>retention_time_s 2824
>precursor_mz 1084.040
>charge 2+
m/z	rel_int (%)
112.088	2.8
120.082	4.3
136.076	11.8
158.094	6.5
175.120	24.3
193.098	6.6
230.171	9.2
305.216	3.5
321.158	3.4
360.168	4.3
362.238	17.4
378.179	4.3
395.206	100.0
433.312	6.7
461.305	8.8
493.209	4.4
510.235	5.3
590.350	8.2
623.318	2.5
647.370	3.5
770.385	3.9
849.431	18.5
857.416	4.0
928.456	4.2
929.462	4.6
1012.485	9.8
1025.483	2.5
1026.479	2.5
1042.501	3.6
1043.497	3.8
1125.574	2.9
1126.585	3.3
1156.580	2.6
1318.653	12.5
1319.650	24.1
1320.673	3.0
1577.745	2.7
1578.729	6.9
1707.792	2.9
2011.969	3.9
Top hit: [TMTpro]-GVEGSDYINASFIDGYR (0.50) or [TMTpro]-GVEGSDYINASFLDGYR (0.50)
Mass alone cannot separate the I and L versions.
Measured neutral mass: 2166.065 Da
Annotation, assuming the first:
  175.12 y(1)
  395.21 y(3)
  510.24 y(4)
  623.32 y(5)
  770.39 y(6)
  857.42 y(7)
  928.46 y(8)
  1042.50 y(9)
  1318.65 y(11)
  1577.75 y(14)
  362.24 b(1)
  461.31 b(2)
  590.35 b(3)
  647.37 b(4)
  849.43 b(6)
  1012.49 b(7)
  1125.57 b(8)
  158.09 y(1)-NH3
  321.16 y(2)-NH3
  378.18 y(3)-NH3
  493.21 y(4)-NH3
  1025.48 y(9)-NH3
  433.31 a(2)
  112.09 immonium R-NH3
  120.08 immonium F
  136.08 immonium Y
  305.22 whole tag
  929.46 y(8) 13C
  1026.48 y(9)-NH3 13C
  1043.50 y(9) 13C
  1126.59 b(8) 13C

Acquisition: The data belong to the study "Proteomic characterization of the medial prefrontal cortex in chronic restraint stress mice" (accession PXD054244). The sample originates from Mus musculus. The enzyme used for digestion was trypsin. Instrument = Orbitrap Fusion Lumos.